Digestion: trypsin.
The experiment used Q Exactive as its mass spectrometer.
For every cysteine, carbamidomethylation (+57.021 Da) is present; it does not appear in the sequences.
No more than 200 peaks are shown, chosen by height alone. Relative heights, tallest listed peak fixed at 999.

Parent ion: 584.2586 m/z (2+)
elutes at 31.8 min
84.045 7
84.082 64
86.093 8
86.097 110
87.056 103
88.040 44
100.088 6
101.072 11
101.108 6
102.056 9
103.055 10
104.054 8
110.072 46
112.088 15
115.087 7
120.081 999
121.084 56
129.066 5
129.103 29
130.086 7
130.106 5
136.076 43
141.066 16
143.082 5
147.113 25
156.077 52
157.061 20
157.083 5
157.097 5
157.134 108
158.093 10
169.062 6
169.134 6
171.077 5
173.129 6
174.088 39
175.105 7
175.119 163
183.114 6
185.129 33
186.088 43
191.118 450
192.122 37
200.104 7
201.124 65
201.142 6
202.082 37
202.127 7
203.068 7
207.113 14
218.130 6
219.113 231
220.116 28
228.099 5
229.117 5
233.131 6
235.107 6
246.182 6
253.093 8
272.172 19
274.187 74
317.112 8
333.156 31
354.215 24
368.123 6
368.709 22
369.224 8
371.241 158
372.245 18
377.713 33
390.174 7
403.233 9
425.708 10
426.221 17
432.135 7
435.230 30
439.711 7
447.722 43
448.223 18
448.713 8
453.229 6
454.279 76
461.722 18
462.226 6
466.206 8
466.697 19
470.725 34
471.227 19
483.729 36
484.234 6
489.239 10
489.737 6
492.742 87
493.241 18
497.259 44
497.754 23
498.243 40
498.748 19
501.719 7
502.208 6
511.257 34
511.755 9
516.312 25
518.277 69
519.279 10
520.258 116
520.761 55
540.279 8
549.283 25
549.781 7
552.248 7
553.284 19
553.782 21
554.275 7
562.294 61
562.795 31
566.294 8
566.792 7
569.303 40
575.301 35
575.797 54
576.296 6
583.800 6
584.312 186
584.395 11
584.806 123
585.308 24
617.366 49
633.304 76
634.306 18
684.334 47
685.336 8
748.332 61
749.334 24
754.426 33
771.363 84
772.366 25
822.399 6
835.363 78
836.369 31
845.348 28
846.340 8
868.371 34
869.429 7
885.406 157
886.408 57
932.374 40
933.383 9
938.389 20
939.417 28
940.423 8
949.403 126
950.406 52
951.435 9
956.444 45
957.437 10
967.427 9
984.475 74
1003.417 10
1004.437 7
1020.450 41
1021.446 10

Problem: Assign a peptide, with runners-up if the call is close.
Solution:
1) FANSDDM(ox)PVR (99%)

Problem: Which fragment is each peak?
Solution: 175.12 y1, 274.19 y2, 371.24 y3, 518.28 y4, 633.30 y5, 748.33 y6, 835.36 y7, 949.40 y8, 1020.45 y9, 219.11 b2, 333.16 b3, 158.09 y1-NH3, 354.22 y3-NH3, 454.28 y4-CH4SO, 569.30 y5-CH4SO, 684.33 y6-CH4SO, 771.36 y7-CH4SO, 885.41 y8-CH4SO, 932.37 y8-NH3, 466.21 y8-H2O²⁺, 466.70 y8-NH3²⁺, 956.44 y9-CH4SO, 1003.42 y9-NH3, 501.72 y9-H2O²⁺, 502.21 y9-NH3²⁺, 191.12 a2, 174.09 NS-CO internal, 186.09 AN internal, 202.08 NS internal, 203.07 SD internal, 317.11 NSD internal, 432.14 NSDD internal, 87.06 Imm-N, 88.04 Imm-D, 104.05 Imm-M, 112.09 Imm-R-NH3, 120.08 Imm-F, 121.08 Imm-F+i, 192.12 a2+i, 220.12 b2+i, 372.25 y3+i, 519.28 y4+i, 634.31 y5+i, 685.34 y6-CH4SO+i, 749.33 y6+i, 772.37 y7-CH4SO+i, 836.37 y7+i, 886.41 y8-CH4SO+i, 933.38 y8-NH3+i, 950.41 y8+i, 1021.45 y9+i
Likely also present: ALDDHTLEVR [z=2] - 185.13 b2, 403.23 y3, 516.31 y4, 617.37 y5, 754.43 y6, 984.48 y8